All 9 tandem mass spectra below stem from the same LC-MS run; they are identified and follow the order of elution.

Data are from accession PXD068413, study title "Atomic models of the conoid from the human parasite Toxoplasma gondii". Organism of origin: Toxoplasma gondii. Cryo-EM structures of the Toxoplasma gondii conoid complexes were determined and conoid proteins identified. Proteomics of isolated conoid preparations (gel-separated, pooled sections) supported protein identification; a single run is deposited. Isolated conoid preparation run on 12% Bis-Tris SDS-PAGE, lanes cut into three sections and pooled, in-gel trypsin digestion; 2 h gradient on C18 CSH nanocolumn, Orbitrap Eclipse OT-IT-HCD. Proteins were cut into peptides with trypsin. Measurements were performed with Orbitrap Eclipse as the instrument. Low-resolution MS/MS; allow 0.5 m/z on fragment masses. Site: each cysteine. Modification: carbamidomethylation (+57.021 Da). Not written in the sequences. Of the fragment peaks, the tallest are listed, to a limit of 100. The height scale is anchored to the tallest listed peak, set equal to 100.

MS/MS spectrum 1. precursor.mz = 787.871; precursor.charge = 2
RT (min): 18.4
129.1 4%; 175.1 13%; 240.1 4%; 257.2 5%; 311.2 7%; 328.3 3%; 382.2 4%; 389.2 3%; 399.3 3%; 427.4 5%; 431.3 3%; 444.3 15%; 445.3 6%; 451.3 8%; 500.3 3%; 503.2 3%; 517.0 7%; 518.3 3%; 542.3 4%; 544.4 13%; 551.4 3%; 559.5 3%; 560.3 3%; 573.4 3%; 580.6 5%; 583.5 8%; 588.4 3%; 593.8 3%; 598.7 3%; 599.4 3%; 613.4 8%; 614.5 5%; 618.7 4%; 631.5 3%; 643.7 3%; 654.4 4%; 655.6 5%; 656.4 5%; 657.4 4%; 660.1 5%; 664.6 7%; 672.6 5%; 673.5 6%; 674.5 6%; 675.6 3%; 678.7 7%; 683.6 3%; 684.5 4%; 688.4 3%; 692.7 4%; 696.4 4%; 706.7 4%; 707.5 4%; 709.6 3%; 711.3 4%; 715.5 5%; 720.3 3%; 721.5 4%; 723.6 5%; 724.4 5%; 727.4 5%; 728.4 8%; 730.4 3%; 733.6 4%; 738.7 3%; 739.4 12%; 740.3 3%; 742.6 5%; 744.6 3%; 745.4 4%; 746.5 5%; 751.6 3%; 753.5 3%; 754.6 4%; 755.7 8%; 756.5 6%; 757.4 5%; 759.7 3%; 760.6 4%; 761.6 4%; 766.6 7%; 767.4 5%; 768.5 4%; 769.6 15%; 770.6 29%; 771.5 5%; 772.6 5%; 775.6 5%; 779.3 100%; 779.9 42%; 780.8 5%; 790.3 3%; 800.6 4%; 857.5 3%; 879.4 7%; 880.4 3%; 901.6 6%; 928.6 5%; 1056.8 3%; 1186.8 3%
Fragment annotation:
175.1	y1 +R
444.3	y3 +LR
901.6	y8
451.3	y8²⁺
257.2	b2 +QQ
328.3	b3 +A
399.3	b4 +A
427.4	y3-NH3
613.4	y5-NH3
754.6	y7-H2O
240.1	b2-NH3
311.2	b3-NH3
382.2	b4-NH3
857.5	b8-NH3
779.3	precursor-H2O²⁺
445.3	y3 isotope
Leading candidate: QQAACDEAAADLRR
Confidence in the match: very high
Alternative assignments: none
Intensity explained: 30%
From protein: 3-oxoacyl-[acyl-carrier-protein] reductase (TGME49_217740, A0A125YUN8)
Residues: 165-178
Protein's organism: Toxoplasma gondii
Residues the ladder does not order: C5-D6, E7-D11, L12-R13

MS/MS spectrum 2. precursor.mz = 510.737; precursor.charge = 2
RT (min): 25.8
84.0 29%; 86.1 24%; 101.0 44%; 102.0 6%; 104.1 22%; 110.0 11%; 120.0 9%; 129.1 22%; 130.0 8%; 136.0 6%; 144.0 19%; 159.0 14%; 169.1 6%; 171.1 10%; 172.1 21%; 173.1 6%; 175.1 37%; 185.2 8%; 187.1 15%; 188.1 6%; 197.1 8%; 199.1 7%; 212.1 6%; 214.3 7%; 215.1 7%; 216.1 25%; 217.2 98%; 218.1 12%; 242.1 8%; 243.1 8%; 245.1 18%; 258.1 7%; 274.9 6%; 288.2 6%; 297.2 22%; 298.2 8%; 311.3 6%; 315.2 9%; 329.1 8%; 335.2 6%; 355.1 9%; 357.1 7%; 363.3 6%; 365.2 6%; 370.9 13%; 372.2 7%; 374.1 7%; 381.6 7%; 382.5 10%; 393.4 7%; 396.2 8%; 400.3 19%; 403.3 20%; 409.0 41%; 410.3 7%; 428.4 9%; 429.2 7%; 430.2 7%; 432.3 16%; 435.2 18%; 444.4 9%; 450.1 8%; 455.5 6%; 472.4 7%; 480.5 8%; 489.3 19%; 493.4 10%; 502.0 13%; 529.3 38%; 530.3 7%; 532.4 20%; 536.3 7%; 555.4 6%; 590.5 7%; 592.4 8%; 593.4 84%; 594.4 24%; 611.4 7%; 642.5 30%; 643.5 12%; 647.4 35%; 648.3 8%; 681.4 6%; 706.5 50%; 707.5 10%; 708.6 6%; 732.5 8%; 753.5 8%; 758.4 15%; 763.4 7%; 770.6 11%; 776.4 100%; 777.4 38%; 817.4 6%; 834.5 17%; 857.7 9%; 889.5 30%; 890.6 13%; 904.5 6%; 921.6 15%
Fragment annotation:
175.1	y1 +R
403.3	y3 +VE
532.4	y4 +E
647.4	y5 +D
776.4	y6 +E
889.5	y7 +L
245.1	b2 +ML
489.3	b4 +ED
758.4	y6-H2O
217.2	a2
502.0	precursor-H2O²⁺
86.1	imm L/I
648.3	y5 isotope
777.4	y6 isotope
890.6	y7 isotope
Leading candidate: MLEDEVER
Confidence in the match: very high
Alternative assignments: none
Intensity explained: 31%
From protein: Membrane protein, putative (TGME49_225730, A0A125YLN5)
Residues: 96-103
Protein's organism: Toxoplasma gondii
Residues the ladder does not order: V6-E7

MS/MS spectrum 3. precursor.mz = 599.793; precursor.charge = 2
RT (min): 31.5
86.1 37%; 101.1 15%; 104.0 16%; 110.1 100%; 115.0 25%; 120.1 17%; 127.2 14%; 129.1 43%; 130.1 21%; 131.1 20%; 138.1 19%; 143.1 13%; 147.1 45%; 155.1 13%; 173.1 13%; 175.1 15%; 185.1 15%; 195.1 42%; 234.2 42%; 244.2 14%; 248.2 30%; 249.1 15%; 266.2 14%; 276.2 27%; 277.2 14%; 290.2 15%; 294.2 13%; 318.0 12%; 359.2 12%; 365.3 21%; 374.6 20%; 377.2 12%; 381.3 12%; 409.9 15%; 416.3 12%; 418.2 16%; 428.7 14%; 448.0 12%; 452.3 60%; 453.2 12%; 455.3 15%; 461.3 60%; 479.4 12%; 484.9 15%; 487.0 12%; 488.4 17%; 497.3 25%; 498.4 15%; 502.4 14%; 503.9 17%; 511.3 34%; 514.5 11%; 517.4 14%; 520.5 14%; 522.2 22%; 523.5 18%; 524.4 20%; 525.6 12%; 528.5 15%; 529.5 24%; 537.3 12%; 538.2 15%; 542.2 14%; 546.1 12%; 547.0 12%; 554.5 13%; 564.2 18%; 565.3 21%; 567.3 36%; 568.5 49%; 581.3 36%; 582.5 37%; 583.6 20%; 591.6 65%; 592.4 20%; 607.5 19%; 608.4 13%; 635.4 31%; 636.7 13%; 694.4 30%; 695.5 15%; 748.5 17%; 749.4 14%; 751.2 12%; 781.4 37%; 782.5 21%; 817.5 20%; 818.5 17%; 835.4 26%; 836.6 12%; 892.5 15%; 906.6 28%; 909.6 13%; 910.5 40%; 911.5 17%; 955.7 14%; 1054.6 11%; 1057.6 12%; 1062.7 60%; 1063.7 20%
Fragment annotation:
147.1	y1 +K
248.2	y2 +T
377.2	y3 +E
524.4	y4 +F
581.3	y5 +G
694.4	y6 +L
781.4	y7 +S
909.6	y8 +Q
455.3	y8²⁺
143.1	b2 +AA
290.2	b3 +M(ox)
418.2	b4 +Q
129.1	y1-H2O
359.2	y3-H2O
892.5	y8-NH3
86.1	imm L/I
120.1	imm F
695.5	y6 isotope
782.5	y7 isotope
Leading candidate: AAM(ox)QSLGFETK
Confidence in the match: very high
Alternative assignments: none
Intensity explained: 20%
From protein: Centrin-2 (CEN2, A0A125YZN2)
Residues: 53-63
Protein's organism: Toxoplasma gondii
Residues the ladder does not order: none

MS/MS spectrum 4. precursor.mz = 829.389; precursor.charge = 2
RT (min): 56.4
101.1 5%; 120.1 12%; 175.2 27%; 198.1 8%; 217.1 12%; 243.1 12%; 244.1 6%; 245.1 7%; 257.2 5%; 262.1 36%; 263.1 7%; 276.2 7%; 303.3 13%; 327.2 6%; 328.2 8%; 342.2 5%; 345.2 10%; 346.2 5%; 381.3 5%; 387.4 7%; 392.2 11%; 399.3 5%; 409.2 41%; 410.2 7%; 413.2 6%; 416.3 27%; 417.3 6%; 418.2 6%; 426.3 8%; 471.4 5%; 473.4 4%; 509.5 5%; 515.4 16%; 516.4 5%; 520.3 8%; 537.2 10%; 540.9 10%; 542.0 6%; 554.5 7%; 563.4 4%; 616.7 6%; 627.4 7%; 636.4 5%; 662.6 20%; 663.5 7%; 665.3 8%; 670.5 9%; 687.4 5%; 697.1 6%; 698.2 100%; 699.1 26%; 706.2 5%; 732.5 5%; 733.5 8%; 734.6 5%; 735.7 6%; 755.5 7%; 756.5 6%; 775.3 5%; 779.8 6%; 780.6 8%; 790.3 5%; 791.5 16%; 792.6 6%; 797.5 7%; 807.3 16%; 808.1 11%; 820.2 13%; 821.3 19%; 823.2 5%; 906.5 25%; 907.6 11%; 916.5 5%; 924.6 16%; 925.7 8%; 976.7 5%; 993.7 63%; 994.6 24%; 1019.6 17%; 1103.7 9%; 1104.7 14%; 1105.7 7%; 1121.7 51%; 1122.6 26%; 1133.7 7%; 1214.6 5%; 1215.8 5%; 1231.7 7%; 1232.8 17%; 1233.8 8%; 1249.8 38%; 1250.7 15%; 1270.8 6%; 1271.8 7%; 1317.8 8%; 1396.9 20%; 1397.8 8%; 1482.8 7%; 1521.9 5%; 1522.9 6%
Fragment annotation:
175.2	y1 +R
303.3	y2 +Q
416.3	y3 +L
515.4	y4 +V
662.6	y5 +F
791.5	y6 +E
906.5	y7 +D
993.7	y8 +S
1121.7	y9 +Q
1249.8	y10 +Q
1396.9	y11 +F
262.1	b2 +M(ox)N
409.2	b3 +F
537.2	b4 +Q
665.3	b5 +Q
399.3	y3-NH3
1103.7	y9-H2O
1104.7	y9-NH3
1231.7	y10-H2O
1232.8	y10-NH3
245.1	b2-NH3
392.2	b3-NH3
520.3	b4-NH3
381.3	a3
1214.6	a10
410.2	b3 isotope
417.3	y3 isotope
516.4	y4 isotope
663.5	y5 isotope
792.6	y6 isotope
907.6	y7 isotope
994.6	y8 isotope
1105.7	y9-NH3 isotope
1122.6	y9 isotope
1233.8	y10-NH3 isotope
1250.7	y10 isotope
1397.8	y11 isotope
Leading candidate: M(ox)NFQQSDEFVLQR
Confidence in the match: very high
Alternative assignments: none
Intensity explained: 52%
From protein: PDI family protein (TGME49_225790, A0A125YFI4)
Residues: 144-156
Protein's organism: Toxoplasma gondii
Residues the ladder does not order: M1-N2

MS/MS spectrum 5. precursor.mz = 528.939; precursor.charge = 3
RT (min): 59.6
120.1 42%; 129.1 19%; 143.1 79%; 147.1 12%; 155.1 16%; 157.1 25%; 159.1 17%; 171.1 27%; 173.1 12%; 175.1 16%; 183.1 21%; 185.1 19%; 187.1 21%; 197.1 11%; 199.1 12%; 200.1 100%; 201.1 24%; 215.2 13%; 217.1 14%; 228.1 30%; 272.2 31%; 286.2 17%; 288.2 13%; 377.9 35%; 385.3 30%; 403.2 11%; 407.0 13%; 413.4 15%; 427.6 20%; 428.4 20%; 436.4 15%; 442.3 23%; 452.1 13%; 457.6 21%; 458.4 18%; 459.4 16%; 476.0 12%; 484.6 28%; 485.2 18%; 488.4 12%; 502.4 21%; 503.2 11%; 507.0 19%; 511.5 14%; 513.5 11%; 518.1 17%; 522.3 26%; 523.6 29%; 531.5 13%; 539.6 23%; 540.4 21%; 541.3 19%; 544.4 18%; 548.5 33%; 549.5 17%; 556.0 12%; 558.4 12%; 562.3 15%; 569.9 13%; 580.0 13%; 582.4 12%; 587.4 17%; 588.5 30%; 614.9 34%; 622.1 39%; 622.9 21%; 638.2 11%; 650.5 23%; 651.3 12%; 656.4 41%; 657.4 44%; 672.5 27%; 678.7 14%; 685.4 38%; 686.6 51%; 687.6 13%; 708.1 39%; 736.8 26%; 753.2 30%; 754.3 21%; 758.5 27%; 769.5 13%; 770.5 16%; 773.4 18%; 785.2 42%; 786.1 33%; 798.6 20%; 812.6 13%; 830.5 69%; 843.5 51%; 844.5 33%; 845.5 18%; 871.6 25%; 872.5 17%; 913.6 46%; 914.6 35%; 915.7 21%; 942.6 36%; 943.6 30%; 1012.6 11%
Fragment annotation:
175.1	y1 +R
272.2	y2 +P
385.3	y3 +L
522.3	y4 +H
685.4	y5 +Y
798.6	y6 +I
913.6	y7 +D
457.6	y7²⁺
1012.6	y8 +V
507.0	y8²⁺
614.9	y10²⁺ +SE
650.5	y11²⁺ +A
708.1	y12²⁺ +D
171.1	b2 +AV
286.2	b3 +D
672.5	b7
657.4	b12²⁺
157.1	y1-H2O
143.1	a2
914.6	y7 isotope
Leading candidate: AVDASEVDIYHLPR
Confidence in the match: very high
Alternative assignments: none
Intensity explained: 26%
From protein: glutamine--fructose-6-phosphate transaminase (isomerizing) (TGME49_231350, S8F2U3)
Residues: 614-627
Protein's organism: Toxoplasma gondii
Residues the ladder does not order: A1-V2, S5-E6

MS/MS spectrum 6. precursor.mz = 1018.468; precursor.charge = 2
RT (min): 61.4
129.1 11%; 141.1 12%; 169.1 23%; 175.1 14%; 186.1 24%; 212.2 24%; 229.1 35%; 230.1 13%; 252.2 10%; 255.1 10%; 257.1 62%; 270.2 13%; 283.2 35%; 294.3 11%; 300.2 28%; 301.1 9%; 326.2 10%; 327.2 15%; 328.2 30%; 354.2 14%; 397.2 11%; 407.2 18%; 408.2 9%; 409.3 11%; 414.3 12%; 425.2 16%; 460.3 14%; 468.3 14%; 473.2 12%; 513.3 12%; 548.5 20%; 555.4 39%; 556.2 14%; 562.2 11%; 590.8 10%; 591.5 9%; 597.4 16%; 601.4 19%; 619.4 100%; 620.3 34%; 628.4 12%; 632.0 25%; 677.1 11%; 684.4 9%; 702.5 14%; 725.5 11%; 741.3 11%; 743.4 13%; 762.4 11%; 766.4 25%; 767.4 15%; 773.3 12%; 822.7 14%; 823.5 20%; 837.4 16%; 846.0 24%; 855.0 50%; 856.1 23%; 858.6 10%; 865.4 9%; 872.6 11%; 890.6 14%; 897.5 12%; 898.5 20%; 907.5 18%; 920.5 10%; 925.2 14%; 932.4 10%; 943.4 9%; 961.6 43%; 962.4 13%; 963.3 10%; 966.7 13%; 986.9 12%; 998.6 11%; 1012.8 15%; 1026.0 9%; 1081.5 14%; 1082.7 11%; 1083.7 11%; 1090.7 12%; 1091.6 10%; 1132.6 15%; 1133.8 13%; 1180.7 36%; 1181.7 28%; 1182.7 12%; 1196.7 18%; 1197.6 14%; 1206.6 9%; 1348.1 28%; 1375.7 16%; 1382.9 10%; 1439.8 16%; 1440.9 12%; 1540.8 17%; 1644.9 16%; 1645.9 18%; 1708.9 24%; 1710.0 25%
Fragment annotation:
294.3	y2 +M(ox)K
619.4	y5 +PDL
766.4	y6 +F
837.4	y7 +A
1081.5	y9 +DE
1196.7	y10 +D
1540.8	y14
1708.9	y16 +PA
855.0	y16²⁺
890.6	y17²⁺ +A
129.1	b2 +AG
186.1	b3 +G
257.1	b4 +A
328.2	b5 +A
425.2	b6 +P
597.4	b8 +AT
741.3	b10 +GS
601.4	y5-H2O
229.1	a4
300.2	a5
397.2	a6
468.3	a7
407.2	b6-H2O or y3
620.3	y5 isotope
767.4	y6 isotope
1082.7	y9 isotope
1197.6	y10 isotope
1710.0	y16 isotope
Leading candidate: AGGAAPATGSVDDEAFPDLM(ox)K
Confidence in the match: very high
Alternative assignments: none
Intensity explained: 39%
From protein: Uncharacterized protein (TGME49_313270, S8G2W7)
Residues: 311-331
Protein's organism: Toxoplasma gondii
Residues the ladder does not order: A1-G2, G9-S10, D13-E14, P17-L19, M20-K21

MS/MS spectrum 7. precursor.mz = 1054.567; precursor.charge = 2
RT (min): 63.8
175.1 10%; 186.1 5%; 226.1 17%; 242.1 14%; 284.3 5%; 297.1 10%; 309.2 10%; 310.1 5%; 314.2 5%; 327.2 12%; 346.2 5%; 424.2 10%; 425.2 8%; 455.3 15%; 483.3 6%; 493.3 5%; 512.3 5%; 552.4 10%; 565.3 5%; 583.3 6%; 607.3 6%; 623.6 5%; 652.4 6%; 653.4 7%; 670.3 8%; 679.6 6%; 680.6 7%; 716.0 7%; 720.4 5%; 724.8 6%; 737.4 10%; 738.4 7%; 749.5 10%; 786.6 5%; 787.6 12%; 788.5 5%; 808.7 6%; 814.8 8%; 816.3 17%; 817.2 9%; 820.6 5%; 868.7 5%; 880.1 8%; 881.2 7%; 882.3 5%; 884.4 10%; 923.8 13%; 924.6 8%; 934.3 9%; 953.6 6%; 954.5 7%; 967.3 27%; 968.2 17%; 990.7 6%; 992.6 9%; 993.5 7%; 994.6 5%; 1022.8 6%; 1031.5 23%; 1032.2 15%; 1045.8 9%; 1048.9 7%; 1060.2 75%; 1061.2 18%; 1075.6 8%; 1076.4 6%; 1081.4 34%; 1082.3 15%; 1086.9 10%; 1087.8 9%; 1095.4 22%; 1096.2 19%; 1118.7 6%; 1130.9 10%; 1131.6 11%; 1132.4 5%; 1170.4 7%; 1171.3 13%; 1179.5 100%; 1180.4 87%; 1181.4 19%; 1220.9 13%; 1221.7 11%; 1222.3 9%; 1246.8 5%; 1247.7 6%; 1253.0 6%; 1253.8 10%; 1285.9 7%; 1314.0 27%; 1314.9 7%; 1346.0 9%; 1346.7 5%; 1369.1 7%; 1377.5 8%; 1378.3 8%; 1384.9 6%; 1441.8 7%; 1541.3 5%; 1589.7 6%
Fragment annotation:
346.2	y3 +AQK
493.3	y4 +F
607.3	y5 +N
749.5	y7 +AA
1247.7	y11
1384.9	y12 +H
934.3	y16²⁺
242.1	b2 +LQ
483.3	b4 +IQ
1246.8	b10
327.2	a3
455.3	a4
1045.8	precursor-H2O²⁺
Leading candidate: LQIQLQHEQQLAANFAQK
Confidence in the match: high
Alternative assignments: none
Intensity explained: 9%
From protein: Uncharacterized protein (TGME49_258090, S8GBZ2)
Residues: 481-498
Protein's organism: Toxoplasma gondii
Residues the ladder does not order: L1-Q2, I3-Q4, L5-Q6, E8-Q10, A16-K18

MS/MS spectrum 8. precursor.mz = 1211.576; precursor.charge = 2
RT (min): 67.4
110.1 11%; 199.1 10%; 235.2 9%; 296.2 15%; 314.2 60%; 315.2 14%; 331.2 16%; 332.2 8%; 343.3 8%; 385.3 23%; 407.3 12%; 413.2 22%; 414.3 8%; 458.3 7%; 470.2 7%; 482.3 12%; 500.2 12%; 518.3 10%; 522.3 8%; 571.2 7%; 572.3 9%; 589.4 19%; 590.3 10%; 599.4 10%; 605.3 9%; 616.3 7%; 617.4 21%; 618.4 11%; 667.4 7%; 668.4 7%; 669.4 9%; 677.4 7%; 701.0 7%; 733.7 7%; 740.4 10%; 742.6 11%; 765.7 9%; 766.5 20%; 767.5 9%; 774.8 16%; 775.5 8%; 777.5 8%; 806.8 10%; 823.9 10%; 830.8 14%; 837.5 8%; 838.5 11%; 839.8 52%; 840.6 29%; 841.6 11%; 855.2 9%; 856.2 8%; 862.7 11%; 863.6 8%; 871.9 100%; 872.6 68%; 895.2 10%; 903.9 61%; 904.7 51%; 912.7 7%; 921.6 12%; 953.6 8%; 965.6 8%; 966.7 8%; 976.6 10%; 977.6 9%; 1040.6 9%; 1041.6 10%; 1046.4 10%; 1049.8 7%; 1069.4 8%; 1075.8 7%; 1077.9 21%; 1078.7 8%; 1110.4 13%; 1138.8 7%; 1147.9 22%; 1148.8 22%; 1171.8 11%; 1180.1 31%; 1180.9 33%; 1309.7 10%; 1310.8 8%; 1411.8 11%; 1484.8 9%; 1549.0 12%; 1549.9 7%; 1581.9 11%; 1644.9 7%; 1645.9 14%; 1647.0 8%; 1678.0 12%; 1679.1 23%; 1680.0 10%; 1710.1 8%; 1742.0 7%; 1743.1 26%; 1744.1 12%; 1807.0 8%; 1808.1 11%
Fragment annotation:
407.3	y3 +M(ox)LK
522.3	y4 +D
669.4	y5 +M(ox)
740.4	y6 +A
1040.6	y9 +AQT
855.2	y15²⁺
903.9	y16²⁺ +P
518.3	b5
617.4	b6 +V
1581.9	b15
385.3	b4-H2O
500.2	b5-H2O
599.4	b6-H2O
589.4	a6
110.1	imm H
618.4	b6 isotope
Leading candidate: GFPTDVPPHTYAVAQTAM(ox)DM(ox)LK
Confidence in the match: high
Alternative assignments: none
Intensity explained: 17%
From protein: Myosin H (TGME49_243250, A0A125YQD4)
Residues: 149-170
Protein's organism: Toxoplasma gondii
Residues the ladder does not order: G1-D5, P8-V13, A14-Q15, M20-K22

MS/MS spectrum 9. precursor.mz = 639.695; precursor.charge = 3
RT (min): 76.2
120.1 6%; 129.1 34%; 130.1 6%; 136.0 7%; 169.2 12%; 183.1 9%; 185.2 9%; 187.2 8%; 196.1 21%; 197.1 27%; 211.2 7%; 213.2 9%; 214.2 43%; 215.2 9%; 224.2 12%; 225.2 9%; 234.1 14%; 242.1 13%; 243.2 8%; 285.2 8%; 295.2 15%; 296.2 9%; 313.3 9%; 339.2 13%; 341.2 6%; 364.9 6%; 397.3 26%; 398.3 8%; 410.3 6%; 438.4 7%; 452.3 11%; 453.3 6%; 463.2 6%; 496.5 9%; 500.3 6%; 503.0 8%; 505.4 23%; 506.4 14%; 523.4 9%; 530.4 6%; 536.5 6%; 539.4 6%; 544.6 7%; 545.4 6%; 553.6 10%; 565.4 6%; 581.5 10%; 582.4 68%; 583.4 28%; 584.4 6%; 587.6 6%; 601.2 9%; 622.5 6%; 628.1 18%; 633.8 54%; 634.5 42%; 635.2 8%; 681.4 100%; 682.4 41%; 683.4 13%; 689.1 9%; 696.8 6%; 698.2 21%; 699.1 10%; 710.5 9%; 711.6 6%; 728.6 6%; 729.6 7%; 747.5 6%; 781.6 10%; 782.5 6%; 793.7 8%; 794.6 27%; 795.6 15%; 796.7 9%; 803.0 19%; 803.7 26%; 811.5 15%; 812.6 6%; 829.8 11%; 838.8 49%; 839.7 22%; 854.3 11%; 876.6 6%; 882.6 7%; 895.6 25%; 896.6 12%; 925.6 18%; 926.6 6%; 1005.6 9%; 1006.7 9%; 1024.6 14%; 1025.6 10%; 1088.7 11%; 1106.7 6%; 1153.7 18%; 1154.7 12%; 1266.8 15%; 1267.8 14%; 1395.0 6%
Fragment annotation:
234.1	y2 +SK
397.3	y3 +Y
582.4	y5 +GQ
681.4	y6 +V
341.2	y6²⁺
794.6	y7 +I
895.6	y8 +T
1024.6	y9 +E
1153.7	y10 +E
1266.8	y11 +L
698.2	y12²⁺ +K
803.0	y14²⁺ +PI
838.8	y15²⁺ +A
242.1	b2 +QI
313.3	b3 +A
410.3	b4 +P
523.4	b5 +I
129.1	y1-H2O
565.4	y5-NH3
224.2	b2-H2O
295.2	b3-H2O
505.4	b5-H2O
747.5	b7-NH3
876.6	b8-NH3
438.4	b8-H2O²⁺
503.0	b9-H2O²⁺
1106.7	b10-NH3
214.2	a2
553.6	b10-H2O²⁺ or y15-H2O³⁺
136.0	imm Y
398.3	y3 isotope
583.4	y5 isotope
682.4	y6 isotope
795.6	y7 isotope
896.6	y8 isotope
1025.6	y9 isotope
1154.7	y10 isotope
1267.8	y11 isotope
Leading candidate: QIAPIKLEETIVGQYSK
Confidence in the match: very high
Alternative assignments: none
Intensity explained: 53%
From protein: Glucose-6-phosphate 1-dehydrogenase (TGME49_294200, A0A125YWK7)
Residues: 329-345
Protein's organism: Toxoplasma gondii
Residues the ladder does not order: Q1-I2, G13-Q14, S16-K17